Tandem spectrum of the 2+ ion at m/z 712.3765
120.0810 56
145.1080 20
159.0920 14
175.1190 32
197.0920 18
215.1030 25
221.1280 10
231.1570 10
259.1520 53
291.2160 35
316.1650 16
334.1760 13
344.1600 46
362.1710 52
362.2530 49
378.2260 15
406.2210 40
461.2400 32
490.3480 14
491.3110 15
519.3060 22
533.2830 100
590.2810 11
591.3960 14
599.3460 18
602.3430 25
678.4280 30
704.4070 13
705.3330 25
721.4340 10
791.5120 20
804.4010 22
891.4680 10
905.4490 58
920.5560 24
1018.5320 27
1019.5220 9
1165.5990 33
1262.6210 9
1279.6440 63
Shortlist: {"(itraq4)-NFLTVGDWTAR": "high"}
Monoisotopic mass: 1422.7377 Da
Precursor mass error: +0.5 ppm
Share of listed intensity explained: 56%
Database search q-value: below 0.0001
Protein: Dynein axonemal intermediate chain 2 (Dnai2, A2AC93)
Species: Mus musculus
Neutral mass: 1422.738 Da
Fragment assignments: 120.0810 imm F, 145.1080 tag ion, 159.0920 imm W, 175.1190 y1, 231.1570 a1, 259.1520 b1, 344.1600 y6-H2O²⁺, 378.2260 a2, 406.2210 b2, 491.3110 a3, 519.3060 b3, 533.2830 y4, 602.3430 b4-H2O, 705.3330 y6, 804.4010 y7, 891.4680 b7, 905.4490 y8, 1018.5320 y9, 1165.5990 y10

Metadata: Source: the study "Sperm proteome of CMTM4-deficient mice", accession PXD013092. The sample comes from Mus musculus. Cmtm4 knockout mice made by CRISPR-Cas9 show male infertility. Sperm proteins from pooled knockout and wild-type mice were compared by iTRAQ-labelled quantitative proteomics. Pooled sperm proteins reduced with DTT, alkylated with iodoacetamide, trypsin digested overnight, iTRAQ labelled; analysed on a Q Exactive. Conditions of this sample: material: sperm; itraq mix: Cmtm4 knockout and wild type. The proteins were cleaved with trypsin. The mass spectrometer was Q Exactive.